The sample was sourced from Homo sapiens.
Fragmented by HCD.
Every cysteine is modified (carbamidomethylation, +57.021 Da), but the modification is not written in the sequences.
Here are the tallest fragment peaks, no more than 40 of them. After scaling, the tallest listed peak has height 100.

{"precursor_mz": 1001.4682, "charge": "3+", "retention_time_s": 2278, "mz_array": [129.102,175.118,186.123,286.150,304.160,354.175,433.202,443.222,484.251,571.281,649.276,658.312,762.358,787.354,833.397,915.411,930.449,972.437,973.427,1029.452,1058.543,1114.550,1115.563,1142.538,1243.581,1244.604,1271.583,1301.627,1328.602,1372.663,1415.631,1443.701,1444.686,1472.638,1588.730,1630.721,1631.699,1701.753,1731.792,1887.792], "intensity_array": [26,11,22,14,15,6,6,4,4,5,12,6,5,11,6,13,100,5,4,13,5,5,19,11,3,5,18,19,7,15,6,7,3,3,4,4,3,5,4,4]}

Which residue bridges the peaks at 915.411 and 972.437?
Gap: 57.026 | Match: glycine (G) | Residue mass: 57.021

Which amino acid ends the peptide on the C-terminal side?
Residue: arginine (R).

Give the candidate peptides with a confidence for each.
REPTSSEQGGLEGSGSAAGEGKPALSEEER
Posterior probability: 99%

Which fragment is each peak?
y1 (175.118), int. GK (186.123), b2 (286.150), y2 (304.160), y3 (433.202), b4 (484.251), b5 (571.281), y5 (649.276), b6 (658.312), y6 (762.358), b7 (787.354), y7 (833.397), b8 (915.411), y8 (930.449), b9 (972.437), b10 (1029.452), y9 (1058.543), a11 (1114.550), y10 (1115.563), b11 (1142.538), a12 (1243.581), y11 (1244.604), b12 (1271.583), y12 (1301.627), b13 (1328.602), y13 (1372.663), b14 (1415.631), y14 (1443.701), b17 (1630.721), b18 (1701.753), y18 (1731.792)

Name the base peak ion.
The peak at m/z 930.449 comes from y8, that is, the last 8 residues (PALSEEER), charge 1+.

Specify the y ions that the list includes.
y1, y2, y3, y5, y6, y7, y8, y9, y10, y11, y12, y13, y14 and y18.

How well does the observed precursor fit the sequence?
Calc. m/z 1001.4693, error -1.1 ppm.

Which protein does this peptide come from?
UBX domain-containing protein 1 (UBXN1, Q04323), residues 62 to 91.